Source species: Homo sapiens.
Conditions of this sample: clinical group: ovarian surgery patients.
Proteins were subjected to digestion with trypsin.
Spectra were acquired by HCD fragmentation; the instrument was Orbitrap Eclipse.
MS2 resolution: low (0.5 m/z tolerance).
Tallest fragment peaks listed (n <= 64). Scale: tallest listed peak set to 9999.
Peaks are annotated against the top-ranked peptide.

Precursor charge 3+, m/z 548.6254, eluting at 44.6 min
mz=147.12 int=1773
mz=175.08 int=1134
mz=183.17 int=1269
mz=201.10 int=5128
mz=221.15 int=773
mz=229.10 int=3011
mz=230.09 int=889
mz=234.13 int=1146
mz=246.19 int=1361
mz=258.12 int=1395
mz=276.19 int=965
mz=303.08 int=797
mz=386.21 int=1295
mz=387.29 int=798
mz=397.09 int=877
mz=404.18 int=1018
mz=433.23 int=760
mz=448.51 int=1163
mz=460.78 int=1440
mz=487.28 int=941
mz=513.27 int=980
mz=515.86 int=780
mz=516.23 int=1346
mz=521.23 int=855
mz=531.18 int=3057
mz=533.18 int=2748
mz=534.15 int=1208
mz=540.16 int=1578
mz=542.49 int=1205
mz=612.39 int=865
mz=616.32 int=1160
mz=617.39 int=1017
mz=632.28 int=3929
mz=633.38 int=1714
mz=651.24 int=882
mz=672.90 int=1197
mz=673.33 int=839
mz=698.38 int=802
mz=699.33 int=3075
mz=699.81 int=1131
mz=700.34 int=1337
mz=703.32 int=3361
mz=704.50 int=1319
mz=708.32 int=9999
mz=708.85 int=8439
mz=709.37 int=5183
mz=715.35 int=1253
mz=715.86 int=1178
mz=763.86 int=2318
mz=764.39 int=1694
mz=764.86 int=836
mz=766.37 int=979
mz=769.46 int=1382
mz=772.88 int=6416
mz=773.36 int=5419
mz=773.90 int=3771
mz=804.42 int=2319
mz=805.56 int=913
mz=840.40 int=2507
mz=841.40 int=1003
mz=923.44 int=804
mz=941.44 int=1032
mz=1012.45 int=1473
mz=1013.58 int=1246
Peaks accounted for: y1 +K = 147.12 | y2 +E = 276.19 | y3 +Q = 404.18 | y4 +E = 533.18 | y5 +V = 632.28 | y6 +A = 703.32 | y7 +T = 804.42 | y11++ = 616.32 | y12++ +L = 672.90 | y13++ +A = 708.32 | y14++ +E = 772.88 | y14+++ = 515.86 | b2 +VE = 229.10 | b6 = 698.38 | b7 +A = 769.46 | b8 +A = 840.40 | b9 +T = 941.44 | b10 +A = 1012.45 | y2-H2O = 258.12 | y3-H2O = 386.21 | y4-NH3 = 516.23 | b9-H2O = 923.44 | a2 = 201.10 | y4 isotope = 534.15 | y5 isotope = 633.38 | y6 isotope = 704.50 | y7 isotope = 805.56 | b8 isotope = 841.40
Possible peptides:
1. VEALREAATAVEQEK (99%)
Formula: C69H118N20O26 | Explained intensity: 50% | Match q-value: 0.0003 | From protein: BAG family molecular chaperone regulator 2 (BAG2, O95816) | Protein positions: 39-53 | Residues whose order the peaks leave open: R5-E6